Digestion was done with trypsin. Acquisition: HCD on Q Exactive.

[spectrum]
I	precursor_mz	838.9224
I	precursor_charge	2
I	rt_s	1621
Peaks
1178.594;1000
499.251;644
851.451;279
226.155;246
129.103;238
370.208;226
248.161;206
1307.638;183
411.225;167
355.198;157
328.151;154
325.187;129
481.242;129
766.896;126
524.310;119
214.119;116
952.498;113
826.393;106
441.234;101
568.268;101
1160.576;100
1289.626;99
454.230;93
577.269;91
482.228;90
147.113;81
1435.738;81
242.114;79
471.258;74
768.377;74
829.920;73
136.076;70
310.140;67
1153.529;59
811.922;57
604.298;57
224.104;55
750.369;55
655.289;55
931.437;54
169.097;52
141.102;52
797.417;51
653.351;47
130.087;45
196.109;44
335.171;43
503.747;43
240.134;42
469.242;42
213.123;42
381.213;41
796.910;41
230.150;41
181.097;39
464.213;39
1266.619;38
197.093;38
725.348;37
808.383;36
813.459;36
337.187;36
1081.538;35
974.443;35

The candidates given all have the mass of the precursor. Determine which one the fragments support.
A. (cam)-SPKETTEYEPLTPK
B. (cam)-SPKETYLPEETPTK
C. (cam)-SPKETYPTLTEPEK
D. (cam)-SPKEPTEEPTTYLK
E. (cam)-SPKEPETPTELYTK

E. b and y ions matched: 8 for A, 9 for B, 9 for C, 14 for D and 20 for E.

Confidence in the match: fairly confident
Peak assignments: {"129.103": "y1-H2O", "130.087": "y1-NH3", "136.076": "imm. Y", "147.113": "y1", "214.119": "a2", "224.104": "b2-H2O", "226.155": "internal-PK", "230.150": "y2-H2O", "242.114": "b2", "248.161": "y2", "310.140": "internal-PET-H2O", "328.151": "internal-PET", "337.187": "internal-PKE-H2O", "355.198": "internal-PKE", "370.208": "b3", "411.225": "y3", "441.234": "internal-PTEL", "471.258": "a4", "481.242": "b4-H2O", "482.228": "b4-NH3", "499.251": "b4", "503.747": "b9-H2O 2+", "524.310": "y4", "568.268": "b10-H2O 2+", "577.269": "b10 2+", "604.298": "internal-PTELY", "653.351": "y5", "655.289": "internal-PETPTE", "725.348": "b6", "766.896": "y13 2+", "808.383": "b7-H2O", "826.393": "b7", "829.920": "parent-H2O 2+", "851.451": "y7", "952.498": "y8", "1081.538": "y9", "1153.529": "b10", "1160.576": "y10-H2O", "1178.594": "y10", "1266.619": "b11", "1289.626": "y11-H2O", "1307.638": "y11", "1435.738": "y12"}